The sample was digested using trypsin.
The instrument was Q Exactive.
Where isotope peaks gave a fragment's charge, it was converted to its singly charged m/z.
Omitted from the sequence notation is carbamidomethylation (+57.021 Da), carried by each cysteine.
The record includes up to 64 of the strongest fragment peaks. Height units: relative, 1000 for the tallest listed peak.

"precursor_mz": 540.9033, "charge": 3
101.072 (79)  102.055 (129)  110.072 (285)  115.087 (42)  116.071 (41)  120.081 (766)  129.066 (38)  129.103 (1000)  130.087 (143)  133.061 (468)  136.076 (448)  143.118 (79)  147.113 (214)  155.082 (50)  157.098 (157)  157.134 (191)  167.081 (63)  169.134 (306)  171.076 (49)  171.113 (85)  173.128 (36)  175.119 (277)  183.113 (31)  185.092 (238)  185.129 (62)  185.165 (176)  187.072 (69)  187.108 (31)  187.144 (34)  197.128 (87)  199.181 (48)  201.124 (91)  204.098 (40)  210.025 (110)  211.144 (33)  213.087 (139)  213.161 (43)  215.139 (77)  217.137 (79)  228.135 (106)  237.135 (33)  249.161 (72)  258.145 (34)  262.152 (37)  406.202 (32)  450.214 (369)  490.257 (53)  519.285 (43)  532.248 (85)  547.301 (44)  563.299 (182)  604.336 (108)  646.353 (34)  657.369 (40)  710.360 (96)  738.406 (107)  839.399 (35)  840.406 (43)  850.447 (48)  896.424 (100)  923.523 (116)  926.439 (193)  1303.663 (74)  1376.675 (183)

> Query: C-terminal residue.
R (arginine).

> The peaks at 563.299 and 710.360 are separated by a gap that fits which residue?
The two peaks differ by 147.061; this matches phenylalanine (F), residue mass 147.068.

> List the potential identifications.
DPTDEHSEFLSMGR - confident, 99%

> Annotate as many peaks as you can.
102.055: imm(E), 110.072: imm(H), 120.081: imm(F), 175.119: y1, 185.092: a2, 213.087: b2, 450.214: y4, 532.248: y9++, 563.299: y5, 710.360: y6, 839.399: y7, 926.439: y8

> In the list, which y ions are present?
y1, y4, y5, y6, y7, y8 and y9.